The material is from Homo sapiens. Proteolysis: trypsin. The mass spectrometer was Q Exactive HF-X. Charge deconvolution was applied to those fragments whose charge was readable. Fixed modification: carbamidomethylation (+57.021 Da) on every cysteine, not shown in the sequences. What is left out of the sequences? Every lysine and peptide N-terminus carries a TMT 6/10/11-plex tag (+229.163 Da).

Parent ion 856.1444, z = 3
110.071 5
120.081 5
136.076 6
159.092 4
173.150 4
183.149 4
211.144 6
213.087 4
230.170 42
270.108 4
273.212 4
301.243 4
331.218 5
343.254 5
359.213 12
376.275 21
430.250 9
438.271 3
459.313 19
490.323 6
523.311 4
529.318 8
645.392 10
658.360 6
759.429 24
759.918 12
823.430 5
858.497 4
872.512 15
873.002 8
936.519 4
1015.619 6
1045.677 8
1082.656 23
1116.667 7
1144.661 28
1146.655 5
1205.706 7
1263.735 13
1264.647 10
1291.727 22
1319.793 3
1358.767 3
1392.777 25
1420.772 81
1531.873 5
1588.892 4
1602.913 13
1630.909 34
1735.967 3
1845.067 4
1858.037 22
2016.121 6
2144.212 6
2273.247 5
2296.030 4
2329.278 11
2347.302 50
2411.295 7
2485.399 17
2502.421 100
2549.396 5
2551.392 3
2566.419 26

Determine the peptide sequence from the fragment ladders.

Given a precursor m/z of 856.1444 and a charge of 3+, the neutral mass equals 2565.411 Da.

Stepping through the y ions from the C-terminus, beginning from water plus a proton (19.018):
y1 376.275: +357.257 = K(+229.16)
y2 523.311: +147.036 = M(+15.99)
y4 823.430: +300.119 = a gap that could be H + Y, or N + W
y5 936.519: +113.089 = L/I
y7 1146.655: +210.136 = a gap that could be L/I + P
Delta mass, final y ion to intact peptide (MH+): 1419.76 = an unresolved gap

b ions in order from the N-terminus, measured from a proton (1.007):
b1 359.213: +358.206 = E with the terminal +229.16
b2 430.250: +71.037 = A
b3 529.318: +99.068 = V
b4 658.360: +129.042 = E
b5 1015.619: +357.259 = K(+229.16)
b6 1144.661: +129.042 = E
b7 1291.727: +147.066 = F
b8 1420.772: +129.045 = E
b10 1630.909: +210.137 = a gap that could be L/I + P
b12 1858.037: +227.128 = a gap that could be A + R, or L/I + N, or Q + V
From the final b ion to the whole peptide (MH+ minus water): 690.37 = an unresolved gap

Given the precursor mass, the b ion at 1858.037 and the y ion at 823.430 break bonds that are 114.04 apart: N
Given the precursor mass, the b ion at 1858.037 and the y ion at 523.311 break bonds that are 186.08 apart: W

These steps get as far as EAVEKEFE{210.137}LNWM(ox)K, leaving the gaps open. Leu and Ile weigh the same, so both are written L.

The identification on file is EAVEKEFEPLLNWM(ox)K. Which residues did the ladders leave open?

210.137: PL, 210.137 by calculation
Calculated mass 2565.412 Da; observed 2565.411 Da.

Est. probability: 99%
Peak labels: 120.081 -> Imm-F, 159.092 -> Imm-W, 230.170 -> cleaved tag, 331.218 -> a1, 359.213 -> b1, 376.275 -> y1, 430.250 -> b2, 438.271 -> internal PLLN, 459.313 -> y2-64, 523.311 -> y2, 529.318 -> b3, 645.392 -> y3-64, 658.360 -> b4, 823.430 -> y4, 936.519 -> y5, 1015.619 -> b5, 1082.656 -> y7-64, 1116.667 -> a6, 1144.661 -> b6, 1146.655 -> y7, 1263.735 -> a7, 1291.727 -> b7, 1358.767 -> y9-64, 1392.777 -> a8, 1420.772 -> b8, 1602.913 -> a10, 1630.909 -> b10, 1845.067 -> y11-64, 1858.037 -> b12, 2144.212 -> y14-64, 2566.419 -> precursor